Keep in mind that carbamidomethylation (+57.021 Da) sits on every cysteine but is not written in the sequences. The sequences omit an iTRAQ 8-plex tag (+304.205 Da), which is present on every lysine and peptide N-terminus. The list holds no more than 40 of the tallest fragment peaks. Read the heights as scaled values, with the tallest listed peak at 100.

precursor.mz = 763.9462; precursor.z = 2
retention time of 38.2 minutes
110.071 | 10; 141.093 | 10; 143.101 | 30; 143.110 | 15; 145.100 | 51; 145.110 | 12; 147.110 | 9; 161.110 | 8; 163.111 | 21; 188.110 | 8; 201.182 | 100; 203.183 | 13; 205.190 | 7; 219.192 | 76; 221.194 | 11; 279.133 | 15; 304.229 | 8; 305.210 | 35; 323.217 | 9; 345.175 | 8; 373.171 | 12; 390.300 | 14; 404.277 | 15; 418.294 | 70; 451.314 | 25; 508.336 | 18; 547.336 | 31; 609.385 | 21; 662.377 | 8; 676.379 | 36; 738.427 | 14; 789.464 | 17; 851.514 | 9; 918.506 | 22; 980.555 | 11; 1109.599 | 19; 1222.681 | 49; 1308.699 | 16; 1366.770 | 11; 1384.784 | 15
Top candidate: IEELETGK
Estimated probability: 0.99
Monoisotopic mass: 1525.8813 Da
Explained intensity: 39%
Cleavages seen: 7 of 7
Protein: Putative myosin heavy chain, non-muscle-like (C7M84_023302, A0A3R7MQU7)
Location: 1028-1035
Protein's organism: Penaeus vannamei
Annotated peaks:
mz,ion
305.210,cleaved tag
390.300,a1
418.294,b1
451.314,y1
508.336,y2
547.336,b2
609.385,y3
676.379,b3
738.427,y4
789.464,b4
851.514,y5
918.506,b5
980.555,y6
1109.599,y7

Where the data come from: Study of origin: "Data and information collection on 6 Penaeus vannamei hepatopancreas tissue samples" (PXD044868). Taxonomy: Penaeus vannamei. Sample conditions: material: hepatopancreas; treatment: white spot syndrome virus infection; time: 12 h post infection. The sample was digested using trypsin. The instrument used was Q Exactive HF.